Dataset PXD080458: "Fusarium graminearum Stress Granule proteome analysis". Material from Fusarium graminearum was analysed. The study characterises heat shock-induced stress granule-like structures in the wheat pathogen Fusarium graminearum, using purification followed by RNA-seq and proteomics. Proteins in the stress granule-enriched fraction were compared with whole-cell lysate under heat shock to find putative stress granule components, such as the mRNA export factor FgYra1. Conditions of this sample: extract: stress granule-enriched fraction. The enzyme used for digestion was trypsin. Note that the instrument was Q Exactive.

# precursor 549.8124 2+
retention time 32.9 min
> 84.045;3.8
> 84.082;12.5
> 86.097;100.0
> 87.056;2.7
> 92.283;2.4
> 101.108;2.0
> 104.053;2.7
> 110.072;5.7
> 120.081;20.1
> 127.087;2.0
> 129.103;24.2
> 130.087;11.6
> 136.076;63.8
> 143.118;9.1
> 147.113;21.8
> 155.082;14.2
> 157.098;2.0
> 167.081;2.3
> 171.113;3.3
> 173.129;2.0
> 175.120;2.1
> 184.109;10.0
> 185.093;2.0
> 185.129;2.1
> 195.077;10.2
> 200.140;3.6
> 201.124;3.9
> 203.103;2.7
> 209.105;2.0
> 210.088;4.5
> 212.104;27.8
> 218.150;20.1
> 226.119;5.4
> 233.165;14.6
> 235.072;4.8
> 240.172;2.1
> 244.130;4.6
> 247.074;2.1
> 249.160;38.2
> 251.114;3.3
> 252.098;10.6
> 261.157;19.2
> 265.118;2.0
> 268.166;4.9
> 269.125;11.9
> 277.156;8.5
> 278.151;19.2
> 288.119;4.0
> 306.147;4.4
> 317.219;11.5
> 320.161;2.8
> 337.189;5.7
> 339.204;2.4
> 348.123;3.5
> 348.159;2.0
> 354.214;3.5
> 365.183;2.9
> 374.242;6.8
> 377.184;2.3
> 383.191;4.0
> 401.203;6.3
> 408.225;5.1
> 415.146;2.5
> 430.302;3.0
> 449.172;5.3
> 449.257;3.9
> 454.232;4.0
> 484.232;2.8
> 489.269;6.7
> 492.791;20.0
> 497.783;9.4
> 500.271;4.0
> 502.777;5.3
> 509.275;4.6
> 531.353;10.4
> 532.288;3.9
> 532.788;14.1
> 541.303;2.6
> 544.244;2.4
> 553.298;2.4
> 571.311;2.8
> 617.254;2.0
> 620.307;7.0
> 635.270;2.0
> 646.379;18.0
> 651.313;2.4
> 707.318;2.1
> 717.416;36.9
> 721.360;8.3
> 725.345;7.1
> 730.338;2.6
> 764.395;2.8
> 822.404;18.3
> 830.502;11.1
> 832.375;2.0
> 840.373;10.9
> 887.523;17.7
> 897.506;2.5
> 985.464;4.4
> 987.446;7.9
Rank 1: NPGIADTIVAK
Conf.: 99%
Modifications: none | Elemental formula: C48H83N13O16 | Precursor error: +2.0 ppm | Share of listed intensity explained: 52% | Bonds covered: 10 of 10 | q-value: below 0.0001 | Protein: rRNA adenine N(6)-methyltransferase (FUG_LOCUS89308, A0A2H3HCT4) | Location: 39-49 | Order taken from the database: none
Fragment assignments: 86.097 -> imm L/I, 717.416 -> y7, 212.104 -> b2, 129.103 -> y1-18, 147.113 -> y1, 218.150 -> y2, 492.791 -> y10(2+), 646.379 -> y6, 887.523 -> y9, 155.082 -> int PG, 84.082 -> imm K-17, 269.125 -> b3, 130.087 -> y1-17, 317.219 -> y3, 830.502 -> y8, 252.098 -> b3-17, 531.353 -> y5, 195.077 -> b2-17, 184.109 -> a2, 143.118 -> int GI-28, 401.203 -> int IADT, 268.166 -> int PGI, 288.119 -> int ADT, 454.232 -> int PGIAD, 201.124 -> y2-17, 200.140 -> y2-18, 251.114 -> b3-18, 171.113 -> int GI, 430.302 -> y4, 365.183 -> b4-17, 764.395 -> b8-18, 87.056 -> a1, 541.303 -> precursor-17(2+), 339.204 -> int PGIA, 651.313 -> b7-18, 185.129 -> int IA, 127.087 -> int PG-28, 101.108 -> imm K
Probable second peptide in the scan: IFDSETFNK, charge 2, m/z 550.77; its peaks: 261.157 -> y2, 408.225 -> y3, 509.275 -> y4, 725.345 -> y6, 840.373 -> y7, 987.446 -> y8